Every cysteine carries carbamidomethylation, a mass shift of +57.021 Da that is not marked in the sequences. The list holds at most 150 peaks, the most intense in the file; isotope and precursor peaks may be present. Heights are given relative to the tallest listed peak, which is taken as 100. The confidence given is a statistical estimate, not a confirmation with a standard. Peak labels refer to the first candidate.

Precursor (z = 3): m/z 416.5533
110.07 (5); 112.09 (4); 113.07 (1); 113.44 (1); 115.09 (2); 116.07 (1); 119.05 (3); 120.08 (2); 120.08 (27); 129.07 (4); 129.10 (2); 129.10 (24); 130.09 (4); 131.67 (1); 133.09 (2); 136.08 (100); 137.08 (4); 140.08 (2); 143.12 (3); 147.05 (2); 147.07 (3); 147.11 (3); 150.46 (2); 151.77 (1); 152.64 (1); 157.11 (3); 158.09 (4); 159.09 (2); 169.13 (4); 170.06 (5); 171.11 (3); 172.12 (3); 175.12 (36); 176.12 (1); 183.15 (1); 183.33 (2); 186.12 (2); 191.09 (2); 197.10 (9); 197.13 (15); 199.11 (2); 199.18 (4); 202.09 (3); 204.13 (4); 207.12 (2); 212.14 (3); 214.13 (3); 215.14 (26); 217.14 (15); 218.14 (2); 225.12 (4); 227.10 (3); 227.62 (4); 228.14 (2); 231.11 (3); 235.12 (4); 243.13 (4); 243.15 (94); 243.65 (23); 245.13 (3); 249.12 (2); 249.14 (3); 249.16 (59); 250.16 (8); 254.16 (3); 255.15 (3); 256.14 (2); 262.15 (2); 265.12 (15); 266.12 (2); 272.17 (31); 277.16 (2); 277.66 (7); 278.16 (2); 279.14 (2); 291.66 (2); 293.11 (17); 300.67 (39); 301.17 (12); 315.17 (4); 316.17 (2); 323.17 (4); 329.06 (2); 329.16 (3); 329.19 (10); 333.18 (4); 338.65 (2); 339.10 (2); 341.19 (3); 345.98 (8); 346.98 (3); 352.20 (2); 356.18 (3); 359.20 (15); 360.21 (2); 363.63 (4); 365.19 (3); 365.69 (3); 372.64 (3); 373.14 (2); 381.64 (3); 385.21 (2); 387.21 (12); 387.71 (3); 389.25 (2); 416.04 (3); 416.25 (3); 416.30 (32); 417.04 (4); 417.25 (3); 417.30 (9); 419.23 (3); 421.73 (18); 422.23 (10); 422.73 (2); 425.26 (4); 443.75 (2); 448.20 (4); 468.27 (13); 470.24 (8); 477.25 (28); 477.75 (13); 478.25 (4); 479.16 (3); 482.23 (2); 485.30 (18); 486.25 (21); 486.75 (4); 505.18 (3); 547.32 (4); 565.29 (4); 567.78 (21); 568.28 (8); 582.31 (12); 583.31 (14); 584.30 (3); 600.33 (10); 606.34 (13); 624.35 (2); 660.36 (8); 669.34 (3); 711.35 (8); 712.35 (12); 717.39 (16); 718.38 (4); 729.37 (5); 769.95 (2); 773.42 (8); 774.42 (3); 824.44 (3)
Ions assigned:
* 175.12 = y1 +R
* 272.17 = y2 +P
* 485.30 = y4 +GR
* 243.15 = y4 2+
* 600.33 = y5 +N(+0.98)
* 300.67 = y5 2+
* 729.37 = y6 +E
* 365.19 = y6 2+
* 421.73 = y7 2+ +I
* 486.25 = y8 2+ +E
* 567.78 = y9 2+ +Y
* 277.16 = b2 +LY
* 157.11 = y1-H2O
* 158.09 = y1-NH3
* 254.16 = y2-H2O
* 255.15 = y2-NH3
* 468.27 = y4-NH3
* 711.35 = y6-H2O
* 712.35 = y6-NH3
* 356.18 = y6-H2O 2+
* 824.44 = y7-H2O
* 477.25 = y8-H2O 2+
* 249.16 = a2
* 214.13 = int(GR)
* 265.12 = int(YE-CO)
* 293.11 = int(YE)
* 329.16 = int(N(+0.98)GR)
* 112.09 = immonium R-NH3
* 136.08 = immonium Y
* 137.08 = immonium Y iso1
* 176.12 = y1 iso1
* 243.65 = y4 2+ iso1
* 250.16 = a2 iso1
* 266.12 = int(YE-CO) iso1
* 301.17 = y5 2+ iso1
* 422.23 = y7 2+ iso1
* 422.73 = y7 2+ iso2
* 477.75 = y8-H2O 2+ iso1
* 478.25 = y8-H2O 2+ iso2
* 486.75 = y8 2+ iso1
* 568.28 = y9 2+ iso1
Hits:
#1 LYEIEN(+0.98)GRPR	0.99
Formula: C54H86N16O18; Theoretical neutral mass: 1246.6306 Da; Precursor mass error: +6.0 ppm; Matched intensity: 56%; Bonds covered: 8 of 9; Source protein: ADP-ribose pyrophosphatase, mitochondrial (NUDT9, Q9BW91); Position in protein: 139-148

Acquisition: Derived from Homo sapiens. Method used for fragmentation: HCD.